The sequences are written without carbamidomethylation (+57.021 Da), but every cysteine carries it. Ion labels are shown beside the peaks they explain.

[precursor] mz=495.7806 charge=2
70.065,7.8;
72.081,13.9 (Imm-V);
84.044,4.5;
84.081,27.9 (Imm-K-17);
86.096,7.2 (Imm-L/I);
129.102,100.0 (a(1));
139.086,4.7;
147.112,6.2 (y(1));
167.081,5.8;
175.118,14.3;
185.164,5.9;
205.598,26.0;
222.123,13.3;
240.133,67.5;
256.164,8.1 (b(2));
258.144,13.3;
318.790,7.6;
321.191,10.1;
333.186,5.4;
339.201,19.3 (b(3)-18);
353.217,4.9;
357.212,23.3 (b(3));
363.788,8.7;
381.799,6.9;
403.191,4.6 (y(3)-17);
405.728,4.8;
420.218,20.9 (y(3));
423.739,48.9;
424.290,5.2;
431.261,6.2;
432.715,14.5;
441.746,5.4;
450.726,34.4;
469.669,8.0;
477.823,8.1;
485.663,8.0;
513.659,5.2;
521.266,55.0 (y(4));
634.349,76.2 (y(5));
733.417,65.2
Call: K(fo)VTITWSK, probability 80% or (fo)-KVTITWSK, probability 10%
These differ only in where the modification sits.
Protein: Titin (Ttn, A2ASS6) | Position in protein: 4560-4567

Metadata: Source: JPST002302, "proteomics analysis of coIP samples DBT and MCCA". The analysed material came from Mus musculus. Experimental condition: genotype: wild type; treatment: anti-DBT antibody pull-down. For digestion, trypsin was used. Fragmentation was carried out by HCD, with Q Exactive as the instrument.